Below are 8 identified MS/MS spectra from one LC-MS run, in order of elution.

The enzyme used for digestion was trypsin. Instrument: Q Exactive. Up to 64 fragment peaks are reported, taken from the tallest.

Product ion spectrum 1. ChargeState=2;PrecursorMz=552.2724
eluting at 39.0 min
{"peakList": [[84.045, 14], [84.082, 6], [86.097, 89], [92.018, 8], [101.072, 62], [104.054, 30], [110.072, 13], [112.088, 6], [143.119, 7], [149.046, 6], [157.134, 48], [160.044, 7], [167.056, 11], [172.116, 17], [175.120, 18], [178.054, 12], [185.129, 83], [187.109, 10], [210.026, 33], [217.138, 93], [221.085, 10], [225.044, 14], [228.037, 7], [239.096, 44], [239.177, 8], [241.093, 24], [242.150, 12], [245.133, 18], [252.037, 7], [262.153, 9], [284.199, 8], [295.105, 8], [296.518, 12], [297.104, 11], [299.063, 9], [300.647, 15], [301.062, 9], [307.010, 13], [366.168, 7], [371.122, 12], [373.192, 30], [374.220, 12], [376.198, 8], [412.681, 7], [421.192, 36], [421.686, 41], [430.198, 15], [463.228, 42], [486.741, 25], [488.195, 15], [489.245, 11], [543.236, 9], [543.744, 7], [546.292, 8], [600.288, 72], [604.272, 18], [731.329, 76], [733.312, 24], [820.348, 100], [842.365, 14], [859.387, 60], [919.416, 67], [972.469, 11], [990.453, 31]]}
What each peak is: 820.348 [y7] | 86.097 [imm L/I] | 185.129 [b2] | 919.416 [y8] | 101.072 [imm Q] | 157.134 [a2] | 990.453 [y9] | 733.312 [y6] | 175.120 [y1] | 604.272 [y5] | 84.045 [imm E-H2O] | 374.220 [y3] | 489.245 [y4] | 284.199 [b3] | 112.088 [imm R-NH3]
Proposed peptide: IAVSEDDAQR [very strong]
Neutral mass: 1102.530 Da
Looks chimeric with: MLQMHSNSR (2+, m/z 552.26): 245.133 [b2] | 262.153 [y2] | 373.192 [b3] | 376.198 [y3] | 463.228 [y4] | 600.288 [y5] | 731.329 [y6] | 842.365 [b7] | 859.387 [y7] | 972.469 [y8]

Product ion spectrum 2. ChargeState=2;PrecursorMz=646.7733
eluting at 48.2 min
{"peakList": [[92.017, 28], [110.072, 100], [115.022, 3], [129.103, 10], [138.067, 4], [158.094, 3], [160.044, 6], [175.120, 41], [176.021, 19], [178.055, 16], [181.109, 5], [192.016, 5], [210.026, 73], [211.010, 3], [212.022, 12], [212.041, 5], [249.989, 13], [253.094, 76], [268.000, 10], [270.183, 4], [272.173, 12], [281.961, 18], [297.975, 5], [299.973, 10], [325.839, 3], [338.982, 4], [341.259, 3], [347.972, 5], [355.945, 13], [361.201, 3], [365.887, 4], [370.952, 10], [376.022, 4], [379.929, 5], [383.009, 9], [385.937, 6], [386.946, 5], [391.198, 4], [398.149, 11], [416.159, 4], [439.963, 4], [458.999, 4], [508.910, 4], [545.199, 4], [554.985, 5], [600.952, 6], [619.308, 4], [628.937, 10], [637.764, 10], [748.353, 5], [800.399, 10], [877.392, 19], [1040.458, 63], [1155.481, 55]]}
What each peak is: 110.072 [imm H] | 253.094 [b2] | 1040.458 [y8] | 1155.481 [y9] | 175.120 [y1] | 877.392 [y7] | 398.149 [b3-H2O] | 637.764 [precursor-H2O++] | 748.353 [y6] | 416.159 [b3] | 545.199 [b4] | 619.308 [y5] | 391.198 [y3] | 158.094 [y1-NH3]
Proposed peptide: HDYEEVETDR [very strong]
Neutral mass: 1291.532 Da

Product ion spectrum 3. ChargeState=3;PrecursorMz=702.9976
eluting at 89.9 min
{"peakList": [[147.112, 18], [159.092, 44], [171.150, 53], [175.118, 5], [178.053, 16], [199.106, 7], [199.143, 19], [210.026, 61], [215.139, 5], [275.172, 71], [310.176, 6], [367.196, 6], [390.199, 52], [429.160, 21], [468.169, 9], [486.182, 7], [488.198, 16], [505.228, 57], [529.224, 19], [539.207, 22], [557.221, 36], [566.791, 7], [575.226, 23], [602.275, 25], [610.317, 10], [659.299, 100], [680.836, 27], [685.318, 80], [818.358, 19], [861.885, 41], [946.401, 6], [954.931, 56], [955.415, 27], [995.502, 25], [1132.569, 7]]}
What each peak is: 954.931 [y17++] | 171.150 [a2] | 159.092 [imm W] | 861.885 [y16++] | 680.836 [y13++] | 995.502 [y10] | 199.143 [b2] | 818.358 [y15++] | 147.112 [y1] | 610.317 [y6] | 1132.569 [y11] | 566.791 [y11++] | 367.196 [y3] | 310.176 [y2] | 946.401 [y17-NH3++]
Proposed peptide: VVWSC[+57.0215]DPMHGNTITAAGYK [very strong]
Neutral mass: 2105.971 Da

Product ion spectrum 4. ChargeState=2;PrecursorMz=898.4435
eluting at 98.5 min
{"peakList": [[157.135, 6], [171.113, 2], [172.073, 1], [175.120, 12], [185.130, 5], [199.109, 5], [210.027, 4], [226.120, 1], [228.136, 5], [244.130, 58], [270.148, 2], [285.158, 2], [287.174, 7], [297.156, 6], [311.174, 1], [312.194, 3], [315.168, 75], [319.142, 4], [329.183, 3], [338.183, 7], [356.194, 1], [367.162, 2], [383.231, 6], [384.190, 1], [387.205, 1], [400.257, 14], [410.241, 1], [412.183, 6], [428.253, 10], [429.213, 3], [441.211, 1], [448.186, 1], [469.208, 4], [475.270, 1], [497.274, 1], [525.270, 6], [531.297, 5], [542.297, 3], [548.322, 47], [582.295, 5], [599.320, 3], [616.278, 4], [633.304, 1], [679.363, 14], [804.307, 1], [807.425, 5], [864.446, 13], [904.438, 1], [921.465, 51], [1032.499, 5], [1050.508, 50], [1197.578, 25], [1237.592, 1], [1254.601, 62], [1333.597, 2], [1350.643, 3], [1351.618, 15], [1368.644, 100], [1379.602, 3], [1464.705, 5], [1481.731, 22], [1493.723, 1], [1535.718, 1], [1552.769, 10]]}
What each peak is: 1368.644 [y12] | 315.168 [b4] | 1254.601 [y11] | 244.130 [b3] | 921.465 [y8] | 1050.508 [y9] | 548.322 [y4] | 1197.578 [y10] | 1481.731 [y13] | 1351.618 [y12-NH3] | 400.257 [a5] | 679.363 [y5] | 864.446 [y7] | 175.120 [y1] | 1552.769 [y14] | 428.253 [b5] | 338.183 [y2] | 287.174 [a4] | 525.270 [b6-NH3] | 297.156 [b4-H2O] | 157.135 [int AI-CO] | 228.136 [int IN] | 582.295 [b7-NH3] | 531.297 [y4-NH3] | 185.130 [int AI] | 807.425 [y6] | 1032.499 [y9-H2O] | 1464.705 [y13-NH3] | 319.142 [int NGF] | 1350.643 [y12-H2O] | 599.320 [b7] | 542.297 [b6] | 285.158 [int ING] | 171.113 [int VA] | 226.120 [b3-H2O] | 904.438 [y8-NH3] | 356.194 [int AING] | 172.073 [int NG] | 448.186 [int NGFE] | 410.241 [b5-H2O]
Proposed peptide: SGVAINGFEGGQMPLYR [strong]; alternatively SGVAINGFEGGQMPIYR [very weak]
Neutral mass: 1794.872 Da

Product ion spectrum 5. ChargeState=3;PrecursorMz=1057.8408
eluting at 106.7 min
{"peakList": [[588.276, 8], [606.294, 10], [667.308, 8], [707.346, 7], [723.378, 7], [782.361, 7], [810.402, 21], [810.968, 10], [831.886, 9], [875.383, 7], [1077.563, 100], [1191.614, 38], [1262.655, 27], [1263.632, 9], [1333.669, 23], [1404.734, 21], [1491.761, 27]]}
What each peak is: 1077.563 [y10] | 1191.614 [y11] | 1491.761 [y15] | 1262.655 [y12] | 1333.669 [y13] | 810.402 [y7] | 1404.734 [y14] | 606.294 [b6] | 588.276 [b6-H2O] | 707.346 [b7] | 875.383 [b9-H2O] | 723.378 [y6]
Proposed peptide: TASFQATGEGGSASVETVSAAANPGLSSFVENK [strong]
Neutral mass: 3170.501 Da

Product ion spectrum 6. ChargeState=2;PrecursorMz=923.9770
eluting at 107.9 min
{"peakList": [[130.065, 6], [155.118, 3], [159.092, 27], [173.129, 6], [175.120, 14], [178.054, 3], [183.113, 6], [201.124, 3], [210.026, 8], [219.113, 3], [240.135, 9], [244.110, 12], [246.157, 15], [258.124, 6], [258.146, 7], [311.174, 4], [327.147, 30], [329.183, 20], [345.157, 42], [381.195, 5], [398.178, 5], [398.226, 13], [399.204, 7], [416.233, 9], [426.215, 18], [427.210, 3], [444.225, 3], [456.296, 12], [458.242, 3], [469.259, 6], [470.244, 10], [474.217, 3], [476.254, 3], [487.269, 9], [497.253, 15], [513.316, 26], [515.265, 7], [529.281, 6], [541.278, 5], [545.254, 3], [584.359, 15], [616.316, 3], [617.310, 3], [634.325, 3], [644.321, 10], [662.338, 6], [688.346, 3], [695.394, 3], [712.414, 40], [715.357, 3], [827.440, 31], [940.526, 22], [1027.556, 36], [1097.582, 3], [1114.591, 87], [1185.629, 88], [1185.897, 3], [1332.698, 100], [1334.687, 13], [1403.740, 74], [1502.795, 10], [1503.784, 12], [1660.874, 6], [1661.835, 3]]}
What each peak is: 1332.698 [y13] | 1185.629 [y12] | 1114.591 [y11] | 1403.740 [y14] | 345.157 [b3] | 712.414 [y7] | 1027.556 [y10] | 827.440 [y8] | 327.147 [b3-H2O] | 159.092 [imm W] | 513.316 [y5] | 940.526 [y9] | 329.183 [int GTVA] | 426.215 [b4-H2O] | 584.359 [y6] | 246.157 [y2] | 497.253 [b5-H2O] | 175.120 [y1] | 456.296 [y4] | 244.110 [b2] | 1502.795 [y15] | 644.321 [b6-H2O] | 240.135 [int GTV-H2O] | 487.269 [a5] | 416.233 [a4] | 258.146 [int GTV] | 515.265 [b5] | 1660.874 [y17] | 173.129 [int TV-CO] | 662.338 [b6] | 183.113 [int TV-H2O] | 715.357 [b7-H2O] | 444.225 [b4] | 201.124 [int TV] | 219.113 [int AF] | 695.394 [y7-NH3]
Proposed peptide: WGTVAFASSLDQAGPIAR [very strong]
Neutral mass: 1845.939 Da

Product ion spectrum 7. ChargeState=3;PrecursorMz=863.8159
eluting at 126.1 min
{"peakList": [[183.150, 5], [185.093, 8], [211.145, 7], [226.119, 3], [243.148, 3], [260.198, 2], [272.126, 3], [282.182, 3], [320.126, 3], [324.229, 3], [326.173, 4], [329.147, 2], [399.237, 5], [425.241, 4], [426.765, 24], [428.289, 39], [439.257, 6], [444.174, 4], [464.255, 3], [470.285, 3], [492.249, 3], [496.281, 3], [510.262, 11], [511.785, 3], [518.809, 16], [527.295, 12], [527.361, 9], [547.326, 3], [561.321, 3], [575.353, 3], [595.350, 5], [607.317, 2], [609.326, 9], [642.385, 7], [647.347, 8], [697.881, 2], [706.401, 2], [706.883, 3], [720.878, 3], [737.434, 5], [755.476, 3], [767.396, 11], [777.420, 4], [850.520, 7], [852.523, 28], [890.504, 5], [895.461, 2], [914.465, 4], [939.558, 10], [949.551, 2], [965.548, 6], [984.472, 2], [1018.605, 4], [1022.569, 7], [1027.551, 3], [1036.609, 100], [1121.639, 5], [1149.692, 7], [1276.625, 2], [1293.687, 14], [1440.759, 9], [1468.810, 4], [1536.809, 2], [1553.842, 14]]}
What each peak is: 1036.609 [y10] | 428.289 [y4] | 852.523 [y8] | 426.765 [y8++] | 518.809 [y10++] | 1293.687 [b13] | 1553.842 [b15] | 527.295 [b5] | 510.262 [int PSPLD] | 939.558 [y9] | 527.361 [y5] | 1440.759 [b14] | 609.326 [int PSPLDV] | 647.347 [b13++] | 185.093 [int PS] | 850.520 [b8] | 1022.569 [b10] | 642.385 [y6] | 211.145 [int PL] | 1149.692 [y11] | 965.548 [b9] | 439.257 [int PLLD] | 595.350 [int PLLDGV] | 399.237 [b4] | 1121.639 [b11] | 183.150 [int PL-CO] | 737.434 [b7] | 1018.605 [y10-H2O] | 425.241 [int PLDV] | 326.173 [int PLD] | 1468.810 [y14] | 777.420 [b15++] | 755.476 [y7] | 243.148 [b2] | 720.878 [b14++] | 496.281 [int PLLDG] | 324.229 [int PLL] | 561.321 [b11++] | 470.285 [y9++] | 320.126 [int GDF] | 575.353 [y11++] | 511.785 [b10++] | 272.126 [int DGV] | 226.119 [b2-NH3] | 282.182 [int PAI] | 607.317 [b6-NH3] | 1536.809 [b15-NH3] | 329.147 [int DGVG] | 706.401 [y13++] | 697.881 [y13-NH3++] | 260.198 [y2]
Proposed peptide: NKGVQPLLDGVGDFLPSPLDVPAIK [very strong]
Neutral mass: 2588.426 Da

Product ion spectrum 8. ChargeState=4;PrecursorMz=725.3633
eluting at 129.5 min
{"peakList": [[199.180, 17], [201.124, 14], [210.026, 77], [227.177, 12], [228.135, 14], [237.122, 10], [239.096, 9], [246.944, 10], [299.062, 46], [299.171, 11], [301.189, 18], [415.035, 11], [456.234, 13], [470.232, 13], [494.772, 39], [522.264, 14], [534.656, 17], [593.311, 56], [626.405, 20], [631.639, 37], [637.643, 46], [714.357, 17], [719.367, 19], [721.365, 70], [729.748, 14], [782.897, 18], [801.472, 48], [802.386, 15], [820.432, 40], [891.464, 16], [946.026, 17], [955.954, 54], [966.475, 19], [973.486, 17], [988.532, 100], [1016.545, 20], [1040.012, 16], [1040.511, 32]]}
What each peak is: 988.532 [y9] | 721.365 [y6] | 593.311 [y5] | 955.954 [b17++] | 637.643 [b17+++] | 820.432 [y7] | 494.772 [y9++] | 1040.511 [y18-NH3++] | 782.897 [b14++] | 714.357 [b13++] | 891.464 [y8] | 1040.012 [b19++] | 802.386 [b8] | 522.264 [b14+++] | 201.124 [int SL] | 228.135 [int VQ] | 470.232 [b9++] | 299.171 [int AVQ]
Proposed peptide: ASTKVDEAHIFIDHMSQPAVQSLMSR [strong]
Neutral mass: 2897.424 Da